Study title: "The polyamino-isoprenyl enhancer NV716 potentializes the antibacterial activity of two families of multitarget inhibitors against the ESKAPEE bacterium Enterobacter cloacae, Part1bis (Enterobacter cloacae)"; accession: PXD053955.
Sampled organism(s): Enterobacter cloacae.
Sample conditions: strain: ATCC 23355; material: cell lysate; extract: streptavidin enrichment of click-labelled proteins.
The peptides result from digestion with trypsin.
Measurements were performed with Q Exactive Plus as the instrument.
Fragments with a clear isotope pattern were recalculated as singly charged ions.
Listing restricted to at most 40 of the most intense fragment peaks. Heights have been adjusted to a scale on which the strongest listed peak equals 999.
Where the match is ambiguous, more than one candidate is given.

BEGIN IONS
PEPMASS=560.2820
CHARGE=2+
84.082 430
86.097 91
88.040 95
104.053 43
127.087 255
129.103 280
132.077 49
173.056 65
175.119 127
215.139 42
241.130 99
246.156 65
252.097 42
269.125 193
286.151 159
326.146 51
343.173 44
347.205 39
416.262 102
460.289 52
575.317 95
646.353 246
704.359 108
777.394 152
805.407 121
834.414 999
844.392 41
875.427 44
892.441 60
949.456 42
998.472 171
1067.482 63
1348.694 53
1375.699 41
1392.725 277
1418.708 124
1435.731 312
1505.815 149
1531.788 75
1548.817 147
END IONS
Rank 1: NK[+43.0058]GMTEAVAR, probability 80%; else [+43.0058]-NKGMTEAVAR, probability 10%
These differ only in where the modification sits.
Annotation (top candidate):
| m/z | ion |
|---|---|
| 834.414 | y8 |
| 646.353 | y6 |
| 269.125 | b2-NH3 |
| 286.151 | b2 |
| 777.394 | y7 |
| 175.119 | y1 |
| 416.262 | y4 |
| 246.156 | y2 |
| 326.146 | b3-NH3 |
| 343.173 | b3 |
| 104.053 | imm. M |